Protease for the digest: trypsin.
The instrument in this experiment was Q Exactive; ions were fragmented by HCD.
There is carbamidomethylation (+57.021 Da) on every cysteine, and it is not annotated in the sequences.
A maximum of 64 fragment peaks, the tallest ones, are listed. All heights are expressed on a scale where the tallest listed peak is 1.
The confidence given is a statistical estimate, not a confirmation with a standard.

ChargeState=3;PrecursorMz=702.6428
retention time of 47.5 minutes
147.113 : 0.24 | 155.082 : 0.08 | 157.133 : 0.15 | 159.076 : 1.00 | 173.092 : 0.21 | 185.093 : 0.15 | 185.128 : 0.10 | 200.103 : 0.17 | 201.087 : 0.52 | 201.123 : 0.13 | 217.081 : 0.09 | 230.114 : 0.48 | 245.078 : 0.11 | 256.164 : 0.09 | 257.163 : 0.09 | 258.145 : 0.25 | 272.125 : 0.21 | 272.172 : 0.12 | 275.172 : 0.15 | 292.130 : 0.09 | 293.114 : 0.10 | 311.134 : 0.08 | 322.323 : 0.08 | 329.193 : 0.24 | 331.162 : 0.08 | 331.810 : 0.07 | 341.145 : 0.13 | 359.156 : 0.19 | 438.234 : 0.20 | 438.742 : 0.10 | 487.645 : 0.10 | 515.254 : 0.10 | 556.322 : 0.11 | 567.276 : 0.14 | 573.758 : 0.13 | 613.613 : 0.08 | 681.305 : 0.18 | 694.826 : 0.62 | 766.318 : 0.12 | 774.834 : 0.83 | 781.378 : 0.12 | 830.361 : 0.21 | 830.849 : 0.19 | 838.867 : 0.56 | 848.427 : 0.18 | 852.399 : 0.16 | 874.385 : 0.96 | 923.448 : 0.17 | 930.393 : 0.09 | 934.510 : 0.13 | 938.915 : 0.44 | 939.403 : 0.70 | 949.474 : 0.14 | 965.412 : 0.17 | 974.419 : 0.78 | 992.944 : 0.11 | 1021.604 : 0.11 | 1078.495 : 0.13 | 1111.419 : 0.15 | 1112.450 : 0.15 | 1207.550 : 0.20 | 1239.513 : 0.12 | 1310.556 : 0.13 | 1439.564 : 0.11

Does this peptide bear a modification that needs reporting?
None.

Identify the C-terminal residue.
Lysine, written K.

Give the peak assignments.
147.113 is y1 +K, 275.172 is y2 +Q, 438.234 is y3 +Y, 567.276 is y4 +E, 774.834 is y12^2+, 838.867 is y13^2+ +Q, 874.385 is y14^2+ +A, 974.419 is y16^2+ +AE, 159.076 is b2 +SA, 230.114 is b3 +A, 359.156 is b4 +E, 257.163 is y2-H2O, 258.145 is y2-NH3, 766.318 is y12-NH3^2+, 930.393 is y15-NH3^2+, 965.412 is y16-H2O^2+, 341.145 is b4-H2O, 331.162 is a4, 173.092 is int(AE-CO), 200.103 is int(AQ), 201.087 is int(AE), 272.125 is int(AAE), 292.130 is int(YQ), 293.114 is int(EY)

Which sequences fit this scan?
SAAEAQGMSREEYEEYQK (0.99)